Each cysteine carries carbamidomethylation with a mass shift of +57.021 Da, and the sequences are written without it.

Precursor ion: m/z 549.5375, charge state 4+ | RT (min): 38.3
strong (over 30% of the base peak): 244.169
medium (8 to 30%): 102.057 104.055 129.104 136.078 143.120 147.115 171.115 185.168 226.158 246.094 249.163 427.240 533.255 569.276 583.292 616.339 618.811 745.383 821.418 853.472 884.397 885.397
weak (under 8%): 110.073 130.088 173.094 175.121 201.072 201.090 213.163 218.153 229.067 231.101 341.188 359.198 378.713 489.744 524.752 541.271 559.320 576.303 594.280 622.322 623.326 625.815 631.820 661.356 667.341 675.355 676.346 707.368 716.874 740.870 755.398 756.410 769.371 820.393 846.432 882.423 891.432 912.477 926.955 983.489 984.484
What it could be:
1. VAEGDTIHRGEALTEGSIDPK, 99%
Intensity explained: 52%
From protein: DNA-directed RNA polymerase subunit beta' (rpoC, A0A2R7ZTM7)
Residues: 1013-1033
Species: Carnobacterium divergens
Measured neutral mass: 2194.121 Da
Interpreted peaks: 147.115 y1 +K | 244.169 y2 +P | 359.198 y3 +D | 559.320 y5 +SI | 616.339 y6 +G | 745.383 y7 +E | 846.432 y8 +T | 755.398 y14 2+ | 171.115 b2 +VA | 583.292 b11 2+ | 618.811 b12 2+ +A | 675.355 b13 2+ +L | 129.104 y1-H2O | 130.088 y1-NH3 | 226.158 y2-H2O | 341.188 y3-H2O | 716.874 b14-H2O 2+ | 143.120 a2 | 173.094 int(AE-CO) | 201.090 int(AE) | 231.101 int(TE) | 102.057 E immonium | 110.073 H immonium

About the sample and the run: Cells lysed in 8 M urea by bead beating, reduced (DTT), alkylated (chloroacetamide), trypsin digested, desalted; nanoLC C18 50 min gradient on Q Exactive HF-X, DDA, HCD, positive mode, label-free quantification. Sample details: material: bacterial cells; medium: meat simulation medium; time: exponential growth phase. Digestion was done with trypsin. Tandem mass spectra were obtained on Q Exactive HF-X by means of HCD fragmentation.